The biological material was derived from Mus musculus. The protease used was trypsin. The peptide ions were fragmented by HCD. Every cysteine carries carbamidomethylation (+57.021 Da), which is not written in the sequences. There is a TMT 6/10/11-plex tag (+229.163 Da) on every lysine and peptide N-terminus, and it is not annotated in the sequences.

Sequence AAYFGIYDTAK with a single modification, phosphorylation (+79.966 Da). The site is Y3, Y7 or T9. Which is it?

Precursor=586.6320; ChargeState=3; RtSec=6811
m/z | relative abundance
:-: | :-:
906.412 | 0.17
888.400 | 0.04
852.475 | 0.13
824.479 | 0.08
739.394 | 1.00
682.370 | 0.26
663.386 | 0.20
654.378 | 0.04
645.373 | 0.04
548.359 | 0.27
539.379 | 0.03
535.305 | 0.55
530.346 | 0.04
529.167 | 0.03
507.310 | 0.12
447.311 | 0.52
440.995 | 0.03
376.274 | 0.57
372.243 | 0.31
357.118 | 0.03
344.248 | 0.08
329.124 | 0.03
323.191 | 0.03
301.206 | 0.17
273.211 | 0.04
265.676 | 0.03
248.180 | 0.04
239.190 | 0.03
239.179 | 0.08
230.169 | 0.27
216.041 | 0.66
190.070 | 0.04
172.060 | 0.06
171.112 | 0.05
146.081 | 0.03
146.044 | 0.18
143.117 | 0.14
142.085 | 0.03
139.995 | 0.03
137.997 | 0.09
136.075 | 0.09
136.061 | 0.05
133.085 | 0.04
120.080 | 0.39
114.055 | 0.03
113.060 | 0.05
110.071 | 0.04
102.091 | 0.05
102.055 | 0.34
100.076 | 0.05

Ion(s) y(3) at 548.359 and y(4) at 663.386: match for Y7, no match for T9. The modification must be on Y7, not on Y3, to fit b(3) at 535.305, b(4) at 682.370 and b(5) at 739.394. Localized to Y7: AAYFGIY[+79.9663]DTAK.

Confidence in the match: 0.99
Peak identities: 376.274 y(1); 447.311 y(2); 548.359 y(3); 663.386 y(4); 906.412 y(5); 301.206 b(1); 372.243 b(2); 535.305 b(3); 682.370 b(4); 739.394 b(5); 852.475 b(6); 530.346 y(3)-H2O; 265.676 y(3)-H2O(2+); 645.373 y(4)-H2O; 323.191 y(4)-H2O(2+); 888.400 y(5)-H2O; 273.211 a(1); 344.248 a(2); 507.310 a(3); 654.378 a(4); 824.479 a(6); 143.117 int GI-CO; 171.112 int GI; 329.124 int IY[+79.9663]-CO; 357.118 int IY[+79.9663]; 529.167 int GIY[+79.9663]D; 120.080 immonium F; 136.075 immonium Y; 216.041 immonium Y(ph); 230.169 intact tag